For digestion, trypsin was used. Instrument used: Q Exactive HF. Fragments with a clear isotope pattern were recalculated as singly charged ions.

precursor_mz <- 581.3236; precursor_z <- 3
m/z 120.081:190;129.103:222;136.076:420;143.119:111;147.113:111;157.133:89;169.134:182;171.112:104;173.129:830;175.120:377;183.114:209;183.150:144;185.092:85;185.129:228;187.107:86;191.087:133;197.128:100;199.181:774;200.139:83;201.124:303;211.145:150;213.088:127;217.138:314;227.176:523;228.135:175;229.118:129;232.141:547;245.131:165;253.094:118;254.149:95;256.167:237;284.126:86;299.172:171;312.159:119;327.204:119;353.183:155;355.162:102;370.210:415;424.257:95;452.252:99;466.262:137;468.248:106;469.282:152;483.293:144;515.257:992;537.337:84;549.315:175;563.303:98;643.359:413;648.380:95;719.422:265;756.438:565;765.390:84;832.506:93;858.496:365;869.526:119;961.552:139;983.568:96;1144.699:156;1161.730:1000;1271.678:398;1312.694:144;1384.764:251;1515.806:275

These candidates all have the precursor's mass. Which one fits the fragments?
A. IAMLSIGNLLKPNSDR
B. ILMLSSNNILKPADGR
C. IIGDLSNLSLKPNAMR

B = ILMLSSNNILKPADGR.

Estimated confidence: 99%
Peak identities: y1 at 175.120, a2 at 199.181, b2 at 227.176, y2 at 232.141, internal PAD at 284.126, y7-17(2+) at 370.210, y5 at 515.257, y10(2+) at 549.315, y6 at 643.359, y7 at 756.438, y8 at 869.526, y9 at 983.568, y12 at 1271.678, y13 at 1384.764, y14 at 1515.806